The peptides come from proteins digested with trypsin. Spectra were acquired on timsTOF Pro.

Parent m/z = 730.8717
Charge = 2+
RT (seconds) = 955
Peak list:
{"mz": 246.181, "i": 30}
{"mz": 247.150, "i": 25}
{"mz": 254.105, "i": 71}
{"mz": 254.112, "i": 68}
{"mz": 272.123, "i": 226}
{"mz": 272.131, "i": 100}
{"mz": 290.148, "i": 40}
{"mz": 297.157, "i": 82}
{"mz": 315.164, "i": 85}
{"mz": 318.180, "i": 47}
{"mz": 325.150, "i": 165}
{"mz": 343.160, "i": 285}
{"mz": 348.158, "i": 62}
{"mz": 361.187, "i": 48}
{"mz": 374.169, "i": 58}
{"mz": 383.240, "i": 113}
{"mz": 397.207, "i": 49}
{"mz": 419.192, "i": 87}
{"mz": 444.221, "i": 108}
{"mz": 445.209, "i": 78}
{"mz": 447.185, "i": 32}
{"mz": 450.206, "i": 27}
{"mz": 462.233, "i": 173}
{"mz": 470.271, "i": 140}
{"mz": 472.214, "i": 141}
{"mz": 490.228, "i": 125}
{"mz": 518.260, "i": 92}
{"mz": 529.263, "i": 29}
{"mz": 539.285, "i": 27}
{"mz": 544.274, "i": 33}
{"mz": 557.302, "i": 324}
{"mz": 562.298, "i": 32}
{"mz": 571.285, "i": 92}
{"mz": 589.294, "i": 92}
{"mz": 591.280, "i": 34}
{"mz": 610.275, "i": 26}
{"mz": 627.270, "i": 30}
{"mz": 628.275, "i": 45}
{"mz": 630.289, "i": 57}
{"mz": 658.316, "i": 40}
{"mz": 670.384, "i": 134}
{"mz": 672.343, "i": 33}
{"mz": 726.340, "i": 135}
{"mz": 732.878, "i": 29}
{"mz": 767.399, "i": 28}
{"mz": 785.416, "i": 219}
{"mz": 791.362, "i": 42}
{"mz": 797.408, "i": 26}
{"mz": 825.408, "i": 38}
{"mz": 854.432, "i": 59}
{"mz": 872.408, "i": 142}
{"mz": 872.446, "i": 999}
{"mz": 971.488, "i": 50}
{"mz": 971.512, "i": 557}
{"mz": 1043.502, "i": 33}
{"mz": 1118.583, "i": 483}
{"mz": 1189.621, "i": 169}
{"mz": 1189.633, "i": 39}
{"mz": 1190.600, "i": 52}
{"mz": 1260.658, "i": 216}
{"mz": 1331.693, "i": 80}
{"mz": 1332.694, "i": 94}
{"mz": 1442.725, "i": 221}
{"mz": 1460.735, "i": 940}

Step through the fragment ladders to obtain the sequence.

Precursor m/z 730.8717 at 2+ works out to 1459.729 Da neutral mass.

Reading from the C-terminal end, the y series starts at water plus a proton (19.018):
y2 246.181: +227.163 = possibly K + V (order not shown)
y3 383.240: +137.059 = H
y4 470.271: +87.031 = S
y5 557.302: +87.031 = S
y6 670.384: +113.082 = L/I
y7 785.416: +115.032 = D
y8 872.446: +87.030 = S
y9 971.512: +99.066 = V
y10 1118.583: +147.071 = F
y11 1189.621: +71.038 = A
y12 1260.658: +71.037 = A
y13 1331.693: +71.035 = A
Delta (MH+ - last y): 129.04 = E

Reading from the N-terminal end, the b series starts at a proton (1.007):
b? 272.123: +271.116 = possibly D + R (order not shown)
b? 343.160: +71.037 = A
b? 490.228: +147.068 = F
b? 589.294: +99.066 = V
b? 791.362: +202.068 = possibly A + M, or D + S (order not shown)

What the steps support is EAAAFVSDLSSH{227.163}; they leave the rest open. I and L are not distinguished.

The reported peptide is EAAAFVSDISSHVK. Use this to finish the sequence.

227.163: VK, 227.163 by calculation
Its calculated mass is 1459.731 Da, and the precursor gives 1459.729.

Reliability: 0.99
Assignments:
y2+	246.181
b3-H2O+	254.112
b3+	272.123
int. AAF	290.148
a4+	315.164
int. AFV	318.180
b4-H2O+	325.150
b4+	343.160
int. AAAF	361.187
y3+	383.240
a5+	462.233
y4+	470.271
b5-H2O+	472.214
b5+	490.228
y5-H2O+	539.285
y5+	557.302
b6-H2O+	571.285
b6+	589.294
b7-H2O+	658.316
y6+	670.384
y7-H2O+	767.399
y7+	785.416
b8+	791.362
y8-H2O+	854.432
y8+	872.446
y9+	971.512
y10+	1118.583
y11+	1189.621
y12+	1260.658
y13+	1331.693
y13+ 13C	1332.694
precursor+	1460.735